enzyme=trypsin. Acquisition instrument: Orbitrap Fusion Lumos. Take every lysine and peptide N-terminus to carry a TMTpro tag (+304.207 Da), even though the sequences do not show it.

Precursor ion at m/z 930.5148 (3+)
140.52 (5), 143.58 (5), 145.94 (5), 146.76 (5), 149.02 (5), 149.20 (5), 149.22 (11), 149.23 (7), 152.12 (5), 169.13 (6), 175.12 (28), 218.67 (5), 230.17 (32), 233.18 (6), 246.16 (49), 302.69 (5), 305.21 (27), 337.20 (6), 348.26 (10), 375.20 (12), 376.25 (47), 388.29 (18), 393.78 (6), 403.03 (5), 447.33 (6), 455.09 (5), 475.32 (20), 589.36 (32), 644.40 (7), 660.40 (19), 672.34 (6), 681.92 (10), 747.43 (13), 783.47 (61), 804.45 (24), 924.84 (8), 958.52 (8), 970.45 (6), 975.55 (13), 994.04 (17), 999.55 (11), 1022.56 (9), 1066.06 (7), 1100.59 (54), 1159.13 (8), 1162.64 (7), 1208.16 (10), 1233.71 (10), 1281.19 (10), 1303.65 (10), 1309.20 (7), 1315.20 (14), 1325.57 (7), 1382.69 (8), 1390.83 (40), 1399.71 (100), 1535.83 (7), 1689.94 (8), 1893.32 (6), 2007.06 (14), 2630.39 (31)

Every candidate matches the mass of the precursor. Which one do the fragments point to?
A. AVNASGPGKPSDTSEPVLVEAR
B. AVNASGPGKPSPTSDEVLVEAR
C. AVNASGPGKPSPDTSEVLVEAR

A; AVNASGPGKPSDTSEPVLVEAR. A count of matched b and y ions gives 17 for A, 13 for B and 13 for C.

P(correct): 99%
Peak labels: 1399.71 = y13, 783.47 = y7, 1100.59 = y10, 246.16 = y2, 376.25 = b1, 1390.83 = b9, 589.36 = b3, 175.12 = y1, 305.21 = cleaved tag, 804.45 = b6, 475.32 = b2, 660.40 = b4, 2007.06 = b15, 747.43 = b5, 375.20 = y3, 999.55 = y9, 348.26 = a1, 958.52 = b8, 1382.69 = y13-NH3, 1689.94 = b12, 924.84 = p-NH3 3+, 644.40 = internal-GPGK, 447.33 = a2